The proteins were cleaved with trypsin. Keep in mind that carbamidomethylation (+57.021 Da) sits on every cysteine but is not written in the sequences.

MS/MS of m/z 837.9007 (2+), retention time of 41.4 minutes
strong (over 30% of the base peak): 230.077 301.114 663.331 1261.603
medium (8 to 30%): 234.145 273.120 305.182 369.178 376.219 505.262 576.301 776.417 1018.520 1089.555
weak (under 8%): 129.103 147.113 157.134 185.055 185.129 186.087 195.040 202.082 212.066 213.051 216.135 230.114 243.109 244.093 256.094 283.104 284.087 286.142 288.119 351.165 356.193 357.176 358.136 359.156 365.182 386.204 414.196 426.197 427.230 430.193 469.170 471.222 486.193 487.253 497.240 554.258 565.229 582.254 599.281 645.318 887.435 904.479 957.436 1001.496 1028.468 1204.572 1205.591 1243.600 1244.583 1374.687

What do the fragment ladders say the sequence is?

The precursor at m/z 837.9007, charge 2+, has a neutral mass of 1673.787 Da.

The y series goes from the C-terminus, and its starting value is water plus a proton (19.018):
y1 147.113: +128.095 = K
y2 234.145: +87.032 = S
y3 305.182: +71.037 = A
y4 376.219: +71.037 = A
y5 505.262: +129.043 = E
y6 576.301: +71.039 = A
y7 663.331: +87.030 = S
y8 776.417: +113.086 = L/I
y9 904.479: +128.062 = Q
y10 1018.520: +114.041 = N
y11 1089.555: +71.035 = A
y12 1204.572: +115.017 = D
y13 1261.603: +57.031 = G
y14 1374.687: +113.084 = L/I
From the last y ion to the intact peptide (MH+): 300.11 = maybe H + Y, or N + W; order not shown

b-ion series, N-terminus onward, starting at 1.007 (a proton):
b2 230.077: +229.070 = maybe D + N; order not shown
b3 301.114: +71.037 = A
b4 414.196: +113.082 = L/I
b5 471.222: +57.026 = G

So far the sequence reads (229.070 Da)ALGDANQLSAEAASK, with masses in place of the unread parts. Read L as L or I.

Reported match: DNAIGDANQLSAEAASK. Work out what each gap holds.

DN accounts for the 229.070 gap (calc. 229.070).
Total: 1673.786 Da calculated, 1673.787 Da from the precursor.

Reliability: 99%
Peak labels:
129.103 y1-H2O
147.113 y1
157.134 AI-CO internal
185.129 AI internal
186.087 NA internal
202.082 a2
212.066 b2-H2O
213.051 b2-NH3
216.135 y2-H2O
230.077 b2
230.114 AAS internal
234.145 y2
243.109 NQ internal
244.093 GDA internal
273.120 a3
283.104 b3-H2O
284.087 b3-NH3
286.142 IGD internal
288.119 SAE internal
301.114 b3
305.182 y3
356.193 NQL internal
357.176 AIGD internal
358.136 GDAN internal
359.156 SAEA internal
376.219 y4
386.204 a4
414.196 b4
427.230 ANQL internal
471.222 b5
487.253 y5-H2O
505.262 y5
576.301 y6
645.318 y7-H2O
663.331 y7
776.417 y8
904.479 y9
1001.496 y10-NH3
1018.520 y10
1089.555 y11
1204.572 y12
1243.600 y13-H2O
1244.583 y13-NH3
1261.603 y13
1374.687 y14